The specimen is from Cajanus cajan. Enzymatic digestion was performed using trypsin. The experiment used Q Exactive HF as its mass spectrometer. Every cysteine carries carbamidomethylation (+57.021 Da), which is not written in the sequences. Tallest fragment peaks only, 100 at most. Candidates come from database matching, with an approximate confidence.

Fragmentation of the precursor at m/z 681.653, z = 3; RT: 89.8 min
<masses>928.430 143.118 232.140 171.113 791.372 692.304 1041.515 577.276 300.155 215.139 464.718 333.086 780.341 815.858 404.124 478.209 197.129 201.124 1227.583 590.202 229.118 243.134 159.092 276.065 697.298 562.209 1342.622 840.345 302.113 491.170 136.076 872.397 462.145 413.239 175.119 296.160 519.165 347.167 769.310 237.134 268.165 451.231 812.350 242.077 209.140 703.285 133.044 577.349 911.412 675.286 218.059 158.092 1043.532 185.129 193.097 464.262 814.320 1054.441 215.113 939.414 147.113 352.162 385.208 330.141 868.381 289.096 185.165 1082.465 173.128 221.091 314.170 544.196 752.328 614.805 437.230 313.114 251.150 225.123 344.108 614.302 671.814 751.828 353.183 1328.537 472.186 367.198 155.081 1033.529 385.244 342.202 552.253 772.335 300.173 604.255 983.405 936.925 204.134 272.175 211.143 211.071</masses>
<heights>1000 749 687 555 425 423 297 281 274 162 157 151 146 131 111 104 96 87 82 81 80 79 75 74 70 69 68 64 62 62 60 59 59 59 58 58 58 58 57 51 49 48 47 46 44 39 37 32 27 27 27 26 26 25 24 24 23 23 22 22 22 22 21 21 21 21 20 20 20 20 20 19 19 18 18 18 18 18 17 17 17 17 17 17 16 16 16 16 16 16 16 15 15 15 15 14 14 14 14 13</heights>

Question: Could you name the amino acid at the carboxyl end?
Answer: R = arginine.

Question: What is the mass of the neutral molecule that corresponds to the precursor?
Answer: The m/z less the proton mass (1.00728), all multiplied by 3, is 2041.937 Da.

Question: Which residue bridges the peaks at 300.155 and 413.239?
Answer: A difference of 113.084 is observed; it matches leucine or isoleucine (L/I), residue mass 113.084.

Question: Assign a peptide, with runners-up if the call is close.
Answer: AVELAGCDWIHVDVMDGR
Posterior probability: 99%

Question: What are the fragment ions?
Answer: 133.044 is imm. C(cam), 143.118 is a2, 158.092 is y1-NH3, 159.092 is imm. W, 171.113 is b2, 175.119 is y1, 185.129 is internal LA, 201.124 is internal VE-CO, 209.140 is internal HV-CO, 215.113 is y2-NH3, 215.139 is internal EL-CO, 218.059 is internal GC, 225.123 is internal EL-H2O, 229.118 is internal VE, 232.140 is y2, 237.134 is internal HV, 243.134 is internal EL, 251.150 is internal IH, 272.175 is internal WI-CO, 276.065 is internal CD, 289.096 is internal AGC, 296.160 is internal ELA-H2O, 300.155 is b3, 300.173 is internal WI, 302.113 is internal DW, 314.170 is internal ELA, 330.141 is y3-NH3, 333.086 is internal GCD, 342.202 is internal VEL, 347.167 is y3, 352.162 is internal HVD, 385.244 is a4, 404.124 is internal AGCD, 413.239 is b4, 437.230 is internal WIH, 451.231 is internal HVDV, 462.145 is internal CDW, 464.718 is y8^2, 478.209 is y4, 519.165 is internal GCDW, 552.253 is internal DWIH, 577.276 is y5, 614.302 is y10^2, 614.805 is y10^2 13C, 671.814 is y11^2, 692.304 is y6, 751.828 is y12^2, 752.328 is y12^2 13C, 780.341 is y13^2, 791.372 is y7, 815.858 is y14^2, 872.397 is y15^2, 911.412 is y8-NH3, 928.430 is y8, 936.925 is y16^2, 1041.515 is y9, 1227.583 is y10, 1342.622 is y11

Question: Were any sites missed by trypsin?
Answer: None were missed.

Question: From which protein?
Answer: ribulose-phosphate 3-epimerase (KK1_001771, A0A151SL26), residues 77 to 94.

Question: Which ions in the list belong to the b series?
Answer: b2, b3 and b4.

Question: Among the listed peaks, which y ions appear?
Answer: y1, y2, y3, y4, y5, y6, y7, y8, y9, y10, y11, y12, y13, y14, y15 and y16.